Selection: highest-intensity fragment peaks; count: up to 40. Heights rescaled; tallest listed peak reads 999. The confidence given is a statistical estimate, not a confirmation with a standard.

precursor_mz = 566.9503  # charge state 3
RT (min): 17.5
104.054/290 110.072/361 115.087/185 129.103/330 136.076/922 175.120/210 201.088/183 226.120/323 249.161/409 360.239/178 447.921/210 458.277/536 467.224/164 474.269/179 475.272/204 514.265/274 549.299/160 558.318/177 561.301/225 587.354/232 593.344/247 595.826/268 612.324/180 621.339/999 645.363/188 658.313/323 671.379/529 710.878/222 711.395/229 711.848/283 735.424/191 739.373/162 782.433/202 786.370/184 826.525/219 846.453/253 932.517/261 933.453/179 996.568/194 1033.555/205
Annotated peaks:
932.52: y9
1033.56: y10
711.85: y13++
129.10: y1-H2O
249.16: a2
104.05: Imm-M
136.08: Imm-Y
Sequence: IYMEETGSALEEAKK [60%]
Measured neutral mass: 1697.829 Da
Probable second peptide in the scan: REDLPQMNKLEVAR [z=3] - y1 175.12, y4 474.27, b4 514.27, y5 587.35, b6 739.37

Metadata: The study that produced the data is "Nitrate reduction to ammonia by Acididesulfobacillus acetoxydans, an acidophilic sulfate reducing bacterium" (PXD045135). Origin (species): Acididesulfobacillus acetoxydans. Sample details: strain: DSM 29876; material: cells; medium: anoxic basal medium with glycerol and yeast extract; time: mid-exponential phase; treatment: nitrate as electron acceptor (20 mM nitrate). Enzyme used for proteolysis: trypsin. Acquired on Orbitrap Exploris 480 with HCD.